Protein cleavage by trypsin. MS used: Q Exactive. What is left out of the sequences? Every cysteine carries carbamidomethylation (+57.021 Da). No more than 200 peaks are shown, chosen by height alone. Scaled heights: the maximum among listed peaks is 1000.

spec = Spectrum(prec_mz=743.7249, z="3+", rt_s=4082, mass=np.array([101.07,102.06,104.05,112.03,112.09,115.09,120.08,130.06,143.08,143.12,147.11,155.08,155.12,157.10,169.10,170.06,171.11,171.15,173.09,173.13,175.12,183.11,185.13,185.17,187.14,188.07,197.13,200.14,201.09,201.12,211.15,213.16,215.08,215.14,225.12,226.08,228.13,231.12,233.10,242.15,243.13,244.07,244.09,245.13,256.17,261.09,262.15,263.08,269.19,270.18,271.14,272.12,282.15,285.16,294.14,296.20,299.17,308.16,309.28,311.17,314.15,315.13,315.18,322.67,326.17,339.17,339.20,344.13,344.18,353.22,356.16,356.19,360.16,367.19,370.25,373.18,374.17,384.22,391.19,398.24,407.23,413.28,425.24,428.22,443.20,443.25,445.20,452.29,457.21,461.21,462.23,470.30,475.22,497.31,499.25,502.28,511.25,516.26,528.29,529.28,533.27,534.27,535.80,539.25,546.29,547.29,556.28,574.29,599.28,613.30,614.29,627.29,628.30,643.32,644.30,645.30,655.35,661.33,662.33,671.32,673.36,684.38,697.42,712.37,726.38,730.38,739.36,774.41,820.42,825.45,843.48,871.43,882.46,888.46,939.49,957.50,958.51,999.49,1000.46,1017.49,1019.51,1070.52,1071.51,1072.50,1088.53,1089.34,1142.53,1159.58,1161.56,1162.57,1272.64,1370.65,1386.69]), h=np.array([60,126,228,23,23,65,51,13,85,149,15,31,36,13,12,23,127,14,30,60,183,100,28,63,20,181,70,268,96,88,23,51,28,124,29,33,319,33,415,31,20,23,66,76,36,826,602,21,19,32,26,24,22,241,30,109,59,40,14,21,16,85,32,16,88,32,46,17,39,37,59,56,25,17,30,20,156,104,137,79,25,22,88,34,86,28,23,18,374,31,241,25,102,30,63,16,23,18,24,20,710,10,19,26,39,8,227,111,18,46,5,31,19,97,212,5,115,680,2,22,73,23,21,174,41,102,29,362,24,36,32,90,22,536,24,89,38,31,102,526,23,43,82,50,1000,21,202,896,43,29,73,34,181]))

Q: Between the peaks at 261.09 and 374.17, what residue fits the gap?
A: The peaks are 113.08 apart, matching leucine or isoleucine (L/I) with residue mass 113.08.

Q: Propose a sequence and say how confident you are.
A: MELTVVGINIAAENLQAAESR - 0.99

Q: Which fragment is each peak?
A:
101.07  immonium Q
102.06  immonium E
104.05  immonium M
112.09  immonium R-NH3
115.09  AA-CO internal
143.08  AA internal
143.12  GI-CO internal
157.10  VG internal
171.11  GI internal
173.09  AE-CO internal
173.13  TV-CO internal
175.12  y1
183.11  TV-H2O internal
185.13  IA internal
187.14  LT-CO internal
197.13  LT-H2O internal
200.14  IN-CO internal
201.09  AE internal
201.12  TV internal
215.14  LT internal
225.12  EL-H2O internal
226.08  EN-H2O internal
228.13  IN internal
233.10  a2
242.15  LQ internal
243.13  EL internal
244.09  EN internal
245.13  y2-NH3
256.17  VVG internal
261.09  b2
262.15  y2
270.18  VGI internal
271.14  QAA internal
272.12  AAE internal
285.16  GIN internal
299.17  NIA internal
315.13  AEN internal
326.17  ELT-H2O internal
344.18  ELT internal
356.19  NLQ internal
373.18  y3-H2O
374.17  b3
384.22  VGIN internal
391.19  y3
398.24  GINI internal
413.28  LTVV internal
428.22  AENL internal
443.25  ELTV internal
445.20  y4-NH3
457.21  b4-H2O
462.23  y4
475.22  b4
533.27  y5
534.27  y5 isotope
546.29  a5
547.29  a5 isotope
556.28  b5-H2O
574.29  b5
643.32  y6-H2O
644.30  y6-NH3
645.30  y6-NH3 isotope
655.35  b6-H2O
661.33  y6
662.33  y6 isotope
673.36  b6
712.37  b7-H2O
730.38  b7
774.41  y7
825.45  b8-H2O
871.43  y8-NH3
888.46  y8
939.49  b9-H2O
957.50  b9
999.49  y9-H2O
1000.46  y9-NH3
1017.49  y9
1070.52  y10-H2O
1071.51  y10-NH3
1088.53  y10
1142.53  y11-NH3
1159.58  y11
1386.69  y13

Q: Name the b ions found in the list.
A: b2, b3, b4, b5, b6, b7 and b9.